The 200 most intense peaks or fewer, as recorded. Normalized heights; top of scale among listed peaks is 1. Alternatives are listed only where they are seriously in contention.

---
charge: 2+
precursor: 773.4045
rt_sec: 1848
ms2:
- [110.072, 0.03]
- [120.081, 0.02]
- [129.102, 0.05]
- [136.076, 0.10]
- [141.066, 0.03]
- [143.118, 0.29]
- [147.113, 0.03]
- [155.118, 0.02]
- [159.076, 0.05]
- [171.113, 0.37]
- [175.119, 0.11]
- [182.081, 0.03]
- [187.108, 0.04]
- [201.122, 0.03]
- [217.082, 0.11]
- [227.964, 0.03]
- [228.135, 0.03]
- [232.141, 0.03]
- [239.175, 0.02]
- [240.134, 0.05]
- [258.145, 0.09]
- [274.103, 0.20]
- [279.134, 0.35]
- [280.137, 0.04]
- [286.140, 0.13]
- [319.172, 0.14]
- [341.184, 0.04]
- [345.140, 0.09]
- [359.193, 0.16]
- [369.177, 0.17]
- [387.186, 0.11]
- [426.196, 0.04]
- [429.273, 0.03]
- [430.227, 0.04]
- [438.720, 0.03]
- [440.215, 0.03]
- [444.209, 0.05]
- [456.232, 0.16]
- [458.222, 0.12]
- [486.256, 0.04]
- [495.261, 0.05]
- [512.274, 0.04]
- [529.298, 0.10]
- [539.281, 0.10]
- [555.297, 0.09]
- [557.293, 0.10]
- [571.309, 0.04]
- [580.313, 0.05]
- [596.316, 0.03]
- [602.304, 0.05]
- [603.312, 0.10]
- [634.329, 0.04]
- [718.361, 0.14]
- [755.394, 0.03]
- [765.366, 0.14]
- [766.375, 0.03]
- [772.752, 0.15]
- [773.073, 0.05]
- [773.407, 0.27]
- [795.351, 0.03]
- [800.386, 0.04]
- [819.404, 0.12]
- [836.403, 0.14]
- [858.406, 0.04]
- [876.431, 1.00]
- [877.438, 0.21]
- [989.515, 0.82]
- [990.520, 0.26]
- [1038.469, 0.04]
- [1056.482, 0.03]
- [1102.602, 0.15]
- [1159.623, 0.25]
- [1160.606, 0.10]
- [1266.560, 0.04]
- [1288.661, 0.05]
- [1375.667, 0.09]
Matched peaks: H immonium at 110.072, Y immonium at 136.076, internal AS-18 at 141.066, a2 at 143.118, internal AS at 159.076, b2 at 171.113, y1 at 175.119, internal SE at 217.082, y2 at 232.141, b3-18 at 240.134, b3 at 258.145, internal SEG at 274.103, y3 at 319.172, internal ASEG at 345.140, a4 at 359.193, b4-18 at 369.177, b4 at 387.186, b5-18 at 426.196, y8(2+) at 438.720, b5 at 444.209, y4 at 456.232, y9-18(2+) at 486.256, y9(2+) at 495.261, a6 at 529.298, b6-18 at 539.281, y5 at 555.297, b6 at 557.293, y11-18(2+) at 571.309, y11(2+) at 580.313, y6 at 718.361, precursor(2+) at 773.407, y7 at 819.404, y8 at 876.431, y8 isotope at 877.438, y9 at 989.515, y9 isotope at 990.520, y10 at 1102.602, y11 at 1159.623, y12 at 1288.661
Proposed sequence: VASEGIIGTYVHSGR
ID confidence: almost certain, 99%
Mods: none; Elemental formula: C67H108N20O22; Monoisotopic mass: 1544.7947 Da; Error: -0.2 ppm; Backbone bonds with an ion: 13 of 14; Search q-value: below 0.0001; Neutral mass: 1544.794 Da

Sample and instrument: The sample is from Myxococcus xanthus DK 1622. The sample: strain: DK1622 derivative. Proteins were subjected to digestion with trypsin. Instrument used: Q Exactive.